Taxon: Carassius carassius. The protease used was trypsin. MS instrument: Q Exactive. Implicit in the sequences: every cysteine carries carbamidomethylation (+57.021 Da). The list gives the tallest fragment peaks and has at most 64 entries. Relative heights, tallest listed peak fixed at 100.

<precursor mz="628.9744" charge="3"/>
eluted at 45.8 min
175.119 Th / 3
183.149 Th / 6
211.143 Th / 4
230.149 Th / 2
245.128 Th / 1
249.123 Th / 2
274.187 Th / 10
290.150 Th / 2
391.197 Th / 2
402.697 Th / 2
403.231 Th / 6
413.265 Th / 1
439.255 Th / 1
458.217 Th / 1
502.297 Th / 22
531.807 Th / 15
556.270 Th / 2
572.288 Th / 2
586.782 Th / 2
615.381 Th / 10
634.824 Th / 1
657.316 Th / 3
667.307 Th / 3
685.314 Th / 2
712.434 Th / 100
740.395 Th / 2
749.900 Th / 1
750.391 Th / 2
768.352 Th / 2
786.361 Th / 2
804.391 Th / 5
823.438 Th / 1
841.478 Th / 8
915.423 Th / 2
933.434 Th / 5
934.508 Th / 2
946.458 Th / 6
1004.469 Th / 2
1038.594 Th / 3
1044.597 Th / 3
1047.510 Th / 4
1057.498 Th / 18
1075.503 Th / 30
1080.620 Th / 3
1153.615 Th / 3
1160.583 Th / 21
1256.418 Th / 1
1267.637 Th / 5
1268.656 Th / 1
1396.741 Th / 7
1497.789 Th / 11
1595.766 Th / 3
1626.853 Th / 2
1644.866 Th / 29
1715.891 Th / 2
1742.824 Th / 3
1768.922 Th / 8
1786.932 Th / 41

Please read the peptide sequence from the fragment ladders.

Neutral precursor mass: 1883.901 Da, from m/z 628.9744 at charge 3+.

y series (read from the C-terminus; start 19.018, water plus a proton):
y1 175.119: +156.101 = R
y2 274.187: +99.068 = V
y3 403.231: +129.044 = E
y4 502.297: +99.066 = V
y5 615.381: +113.084 = L/I
y6 712.434: +97.053 = P
y7 841.478: +129.044 = E
y? 1595.766: +754.288 = residues left unassigned
y? 1742.824: +147.058 = F
Remainder from the last y ion to MH+: 142.08 = possibly A + A

b ladder, starting at 1.007 for a proton, read from the N-terminus:
b? 290.150: +289.143 = residues left unassigned
b? 391.197: +101.047 = T

From b 391.197, y 841.478 and the neutral mass: 653.24 = residues left unassigned

That gives [142.08 Da]FT[653.24 Da]EPLVEVR; these steps do not settle the rest. Leu and Ile weigh the same, so both are written L.

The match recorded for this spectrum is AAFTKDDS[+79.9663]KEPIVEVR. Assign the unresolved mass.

Gap 142.08 -> AA (142.074)
Gap 653.24 -> KDDS[+79.9663]K (653.242)
Its calculated mass is 1883.903 Da, and the precursor gives 1883.901.

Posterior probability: 99%
Labelled peaks: 175.119: y1; 183.149: int PI-CO; 211.143: int PI; 230.149: int TK; 249.123: int FT; 274.187: y2; 290.150: b3; 391.197: b4; 403.231: y3; 439.255: int EPIV; 502.297: y4; 586.782: b11-H3PO4^2; 615.381: y5; 634.824: y11-H3PO4^2; 712.434: y6; 841.478: y7; 946.458: b9-H3PO4; 1038.594: y9-H3PO4; 1075.503: b10-H3PO4; 1153.615: y10-H3PO4; 1268.656: y11-H3PO4; 1396.741: y12-H3PO4; 1497.789: y13-H3PO4; 1595.766: y13; 1644.866: y14-H3PO4; 1715.891: y15-H3PO4; 1742.824: y14